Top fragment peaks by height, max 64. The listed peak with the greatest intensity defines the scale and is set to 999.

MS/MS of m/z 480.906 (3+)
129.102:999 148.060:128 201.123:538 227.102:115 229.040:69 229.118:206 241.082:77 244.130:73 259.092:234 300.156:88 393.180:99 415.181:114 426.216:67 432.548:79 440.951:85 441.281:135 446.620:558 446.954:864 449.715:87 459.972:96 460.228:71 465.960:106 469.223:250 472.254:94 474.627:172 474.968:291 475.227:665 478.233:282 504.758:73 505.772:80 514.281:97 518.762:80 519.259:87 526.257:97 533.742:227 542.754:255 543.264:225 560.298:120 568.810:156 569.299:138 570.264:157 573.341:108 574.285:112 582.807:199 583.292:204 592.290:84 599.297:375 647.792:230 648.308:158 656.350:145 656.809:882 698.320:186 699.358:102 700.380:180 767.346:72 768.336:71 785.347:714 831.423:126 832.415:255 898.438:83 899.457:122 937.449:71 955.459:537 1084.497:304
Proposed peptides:
* KDLEGLSQRHEE (high, 99%)
Mods: none
Elemental formula: C59H97N19O23
Intensity explained: 53%
Backbone bonds with an ion: 11 of 11
Protein: Myosin-9 (MYH9, P35579)
Position in protein: 1392-1403
Order not shown by the fragments: none
Labelled peaks:
m/z 148.060: y1
m/z 201.123: LS internal
m/z 227.102: b2-NH3
m/z 229.118: DL internal
m/z 244.130: b2
m/z 259.092: y2-H2O
m/z 300.156: LEG internal
m/z 393.180: y6 2+
m/z 415.181: DLEG internal
m/z 449.715: y7 2+
m/z 469.223: b4-NH3
m/z 475.227: prec-NH3 3+
m/z 478.233: y8 2+
m/z 505.772: b9-NH3 2+
m/z 514.281: b9 2+
m/z 526.257: b5-NH3
m/z 533.742: y9-H2O 2+
m/z 542.754: y9 2+
m/z 570.264: y4
m/z 582.807: b10 2+
m/z 599.297: y10 2+
m/z 656.809: y11 2+
m/z 698.320: y5
m/z 767.346: y6-H2O
m/z 768.336: y6-NH3
m/z 785.347: y6
m/z 898.438: y7
m/z 937.449: y8-H2O
m/z 955.459: y8
m/z 1084.497: y9

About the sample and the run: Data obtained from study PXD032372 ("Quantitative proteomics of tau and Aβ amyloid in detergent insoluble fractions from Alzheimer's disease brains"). Source organism: Homo sapiens. Recorded for this sample: material: frontal cortex; clinical group: Alzheimer's disease. For digestion, Lys-N was used. These are HCD spectra acquired on Orbitrap Eclipse.